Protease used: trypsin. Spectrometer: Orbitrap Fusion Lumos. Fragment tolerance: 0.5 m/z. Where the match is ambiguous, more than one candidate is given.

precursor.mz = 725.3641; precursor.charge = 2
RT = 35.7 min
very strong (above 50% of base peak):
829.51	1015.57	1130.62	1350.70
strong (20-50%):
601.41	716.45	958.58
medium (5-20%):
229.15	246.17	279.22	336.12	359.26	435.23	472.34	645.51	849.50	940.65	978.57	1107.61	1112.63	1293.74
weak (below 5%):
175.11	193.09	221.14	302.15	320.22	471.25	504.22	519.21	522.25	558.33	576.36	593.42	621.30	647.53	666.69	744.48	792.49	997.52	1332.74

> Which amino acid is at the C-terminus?
It is arginine (R).

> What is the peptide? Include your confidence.
VGYDGELDELIAR
Estimated confidence: high, 99%
Alternatives: none found

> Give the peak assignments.
y(1) 175.11
y(2) 246.17
y(3) 359.26
y(4) 472.34
y(5) 601.41
y(7) 829.51
y(8) 958.58
y(9) 1015.57
y(10) 1130.62
y(11) 1293.74
y(11)++ 647.53
y(12) 1350.70
b(3) 320.22
b(4) 435.23
b(6) 621.30
b(8) 849.50
b(9) 978.57
y(2)-NH3 229.15
y(8)-H2O 940.65
y(9)-H2O 997.52
y(10)-H2O 1112.63
y(12)-H2O 1332.74
b(3)-H2O 302.15

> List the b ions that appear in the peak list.
b3, b4, b6, b8 and b9.

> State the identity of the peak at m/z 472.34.
The ion at m/z 472.34 is y(4), corresponding to the last 4 residues (LIAR), charge 1+.